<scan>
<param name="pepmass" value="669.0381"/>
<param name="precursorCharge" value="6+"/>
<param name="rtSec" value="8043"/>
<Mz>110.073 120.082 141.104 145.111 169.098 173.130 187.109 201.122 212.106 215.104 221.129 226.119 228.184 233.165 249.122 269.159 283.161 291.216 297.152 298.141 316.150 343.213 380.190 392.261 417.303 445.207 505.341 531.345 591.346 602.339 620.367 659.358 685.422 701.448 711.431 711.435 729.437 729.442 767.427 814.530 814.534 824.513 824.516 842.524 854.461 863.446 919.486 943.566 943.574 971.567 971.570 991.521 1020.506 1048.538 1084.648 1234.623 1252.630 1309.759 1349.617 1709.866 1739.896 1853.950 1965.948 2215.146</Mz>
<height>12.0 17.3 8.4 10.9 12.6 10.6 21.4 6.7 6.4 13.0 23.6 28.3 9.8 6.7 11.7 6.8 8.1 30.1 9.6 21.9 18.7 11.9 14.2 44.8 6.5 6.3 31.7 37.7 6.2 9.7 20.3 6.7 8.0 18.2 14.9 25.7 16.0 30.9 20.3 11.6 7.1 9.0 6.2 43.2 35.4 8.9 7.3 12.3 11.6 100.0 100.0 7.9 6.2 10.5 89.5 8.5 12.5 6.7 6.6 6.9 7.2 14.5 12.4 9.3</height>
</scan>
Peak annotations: 291.216 y1, 392.261 y2, 505.341 y3, 620.367 y4, 767.427 y5, 854.461 y6, 991.521 y7, 1048.538 y8, 1252.630 y10, 1853.950 y14, 2215.146 y17, 1739.896 y30^2, 417.303 b1, 531.345 b2, 729.442 b4, 842.524 b5, 971.570 b6, 1084.648 b7, 591.346 b8^2, 1309.759 b10, 1234.623 y10-H2O, 711.435 b4-H2O, 824.516 b5-H2O, 701.448 a4, 814.530 a5, 943.574 a6, 201.122 TV internal, 249.122 TF internal, 297.152 PAGA internal, 110.073 imm H, 120.082 imm F
Top hit: [iTRAQ4plex]-K[iTRAQ4plex]NPTLEIPAGATVDVTFINTNK[iTRAQ4plex]GFGHSFDITK[iTRAQ4plex]
Est. probability: 99%
Modifications: an iTRAQ 4-plex tag on the N-terminus, an iTRAQ 4-plex tag on K1, an iTRAQ 4-plex tag on K22 and an iTRAQ 4-plex tag on K32
Chemical formula: C171[13C]12H290N44[15N]4O52
Calculated mass: 4008.1808 Da
Mass error: +1.0 ppm
Share of listed intensity explained: 60%
Bond coverage: 19 of 31
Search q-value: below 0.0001
Organism: Acidithiobacillus ferrooxidans

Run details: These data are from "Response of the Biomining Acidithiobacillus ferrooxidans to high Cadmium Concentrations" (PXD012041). The sample under study is from Acidithiobacillus ferrooxidans ATCC 53993. Sample conditions: strain: ATCC 53993; material: cells; itraq mix: control (114), adapted to 100 mM CdSO4 (115), 60 min shock in 75 mM CdSO4 (116). For digestion, trypsin was used. Acquisition was done on TripleTOF 5600.